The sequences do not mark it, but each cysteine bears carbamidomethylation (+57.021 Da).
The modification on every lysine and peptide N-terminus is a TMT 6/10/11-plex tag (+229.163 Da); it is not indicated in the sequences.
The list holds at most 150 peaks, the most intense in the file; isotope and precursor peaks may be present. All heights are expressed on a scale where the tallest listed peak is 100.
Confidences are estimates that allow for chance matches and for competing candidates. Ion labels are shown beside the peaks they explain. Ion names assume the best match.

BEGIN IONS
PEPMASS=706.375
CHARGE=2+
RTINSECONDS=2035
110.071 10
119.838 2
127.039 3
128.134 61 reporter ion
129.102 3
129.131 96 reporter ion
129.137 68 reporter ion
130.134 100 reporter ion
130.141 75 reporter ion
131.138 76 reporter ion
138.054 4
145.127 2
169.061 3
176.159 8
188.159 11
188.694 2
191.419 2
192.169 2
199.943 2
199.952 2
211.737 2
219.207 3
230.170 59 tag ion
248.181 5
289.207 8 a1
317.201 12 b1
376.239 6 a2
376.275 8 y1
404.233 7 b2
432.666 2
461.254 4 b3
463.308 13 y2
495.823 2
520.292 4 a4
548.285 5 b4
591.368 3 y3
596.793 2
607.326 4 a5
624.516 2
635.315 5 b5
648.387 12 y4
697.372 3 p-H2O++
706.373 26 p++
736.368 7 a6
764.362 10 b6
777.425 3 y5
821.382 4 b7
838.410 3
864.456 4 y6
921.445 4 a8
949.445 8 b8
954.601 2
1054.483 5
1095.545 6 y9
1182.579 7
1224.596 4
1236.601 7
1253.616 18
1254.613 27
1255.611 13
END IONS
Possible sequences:
- SSGSSEGQSK, 99%
Elemental formula: C51[13C]8H100N14[15N]2O23
Theoretical neutral mass: 1410.7356 Da
Matched intensity: 81%
Cleavages seen: 9 of 9
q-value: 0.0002
Organism: Homo sapiens

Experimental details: Taxon: Homo sapiens. Sample details: strain: KKU-100; material: biliary tract cancer cells; extract: whole proteome. Proteins were digested with trypsin. The mass spectrometer used for acquisition was Q Exactive.